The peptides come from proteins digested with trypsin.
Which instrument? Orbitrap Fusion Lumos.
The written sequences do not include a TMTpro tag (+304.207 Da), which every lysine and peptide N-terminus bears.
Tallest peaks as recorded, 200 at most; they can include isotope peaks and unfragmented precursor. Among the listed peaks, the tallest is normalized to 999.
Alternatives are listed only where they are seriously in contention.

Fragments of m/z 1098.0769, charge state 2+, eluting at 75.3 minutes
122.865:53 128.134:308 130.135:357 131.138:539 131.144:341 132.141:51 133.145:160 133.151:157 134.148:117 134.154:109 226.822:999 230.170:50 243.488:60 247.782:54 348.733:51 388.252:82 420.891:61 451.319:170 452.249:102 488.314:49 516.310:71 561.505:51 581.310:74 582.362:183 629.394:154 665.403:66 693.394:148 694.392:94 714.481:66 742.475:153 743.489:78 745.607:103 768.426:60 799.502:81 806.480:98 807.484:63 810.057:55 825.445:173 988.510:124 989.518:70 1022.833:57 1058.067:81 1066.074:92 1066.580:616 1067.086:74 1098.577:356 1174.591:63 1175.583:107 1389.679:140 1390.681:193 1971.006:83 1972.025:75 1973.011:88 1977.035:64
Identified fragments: 451.319 [y1], 582.362 [y2], 768.426 [y4], 825.445 [y5], 988.510 [y6], 1174.591 [y7], 1389.679 [y10], 452.249 [b1], 693.394 [b3], 806.480 [b4], 516.310 [b2-CH4SO], 629.394 [b3-CH4SO], 742.475 [b4-CH4SO], 799.502 [b5-CH4SO], 665.403 [a3], 1066.074 [parent-CH4SO++], 128.134 [reporter], 130.135 [reporter], 131.138 [reporter], 131.144 [reporter], 132.141 [reporter], 133.145 [reporter], 133.151 [reporter], 134.148 [reporter], 134.154 [reporter], 694.392 [b3 isotope], 807.484 [b4 isotope], 989.518 [y6 isotope], 1390.681 [y10 isotope]
Best hit: M[+15.9949]QLIGGTWYGGEMK
Confidence in the match: 0.99
Molecular formula: C86[13C]14H157N19[15N]4O27S2
Precursor mass error: -0.9 ppm
Explained intensity: 56%
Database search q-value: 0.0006